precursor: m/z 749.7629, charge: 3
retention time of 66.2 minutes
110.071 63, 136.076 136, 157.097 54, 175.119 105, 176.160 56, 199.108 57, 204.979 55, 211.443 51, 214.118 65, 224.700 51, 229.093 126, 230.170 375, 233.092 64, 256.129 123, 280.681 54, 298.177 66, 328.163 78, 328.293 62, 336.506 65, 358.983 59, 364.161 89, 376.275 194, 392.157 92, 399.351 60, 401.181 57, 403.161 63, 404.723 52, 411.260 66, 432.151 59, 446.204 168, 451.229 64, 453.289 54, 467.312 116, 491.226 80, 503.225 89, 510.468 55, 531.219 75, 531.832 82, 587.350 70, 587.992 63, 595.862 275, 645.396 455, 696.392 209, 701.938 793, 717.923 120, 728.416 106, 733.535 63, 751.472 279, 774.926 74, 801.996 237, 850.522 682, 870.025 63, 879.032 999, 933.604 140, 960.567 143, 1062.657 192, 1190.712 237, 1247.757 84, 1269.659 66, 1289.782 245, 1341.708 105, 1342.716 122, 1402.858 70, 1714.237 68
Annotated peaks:
- imm. Y, 136.076
- b_2, 157.097
- int PT, 199.108
- b_3, 214.118
- int GGN, 229.093
- whole tag, 230.170
- int GPT, 256.129
- int PTV, 298.177
- b_4, 328.163
- y_1, 376.275
- int GGNY, 392.157
- int PTVL, 411.260
- y_4^2, 467.312
- b_5, 491.226
- b_6-NH3, 531.219
- y_5^2, 531.832
- y_6-NH3^2, 587.350
- y_6^2, 595.862
- y_7^2, 645.396
- y_8^2, 701.938
- y_2, 733.535
- y_9^2, 751.472
- y_10^2, 801.996
- y_11^2, 850.522
- y_12-H2O^2, 870.025
- y_12^2, 879.032
- y_13^2, 960.567
- y_5, 1062.657
- y_6, 1190.712
- y_7, 1289.782
- y_8, 1402.858
Possible identities:
1) VGGNYGPTVLVQEEAK(+229.16)K(+229.16) 99%
PTMs: a TMT 6/10/11-plex tag on K16 and a TMT 6/10/11-plex tag on K17; Molecular formula: C95[13C]8H169N23[15N]2O30; Calculated mass: 2246.2676 Da; Precursor mass error: -0.3 ppm; Cleavages seen: 14 of 16; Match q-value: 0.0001; Species: Felis catus; Neutral mass: 2246.267 Da; Stretches of unproven order: V1-G2, E14-A15

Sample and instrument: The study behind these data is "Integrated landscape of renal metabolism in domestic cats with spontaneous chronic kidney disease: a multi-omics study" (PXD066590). Source species: Felis catus. Conditions of this sample: material: kidney medulla. Digestion of the proteins employed trypsin. Note that the instrument was Orbitrap Fusion Lumos.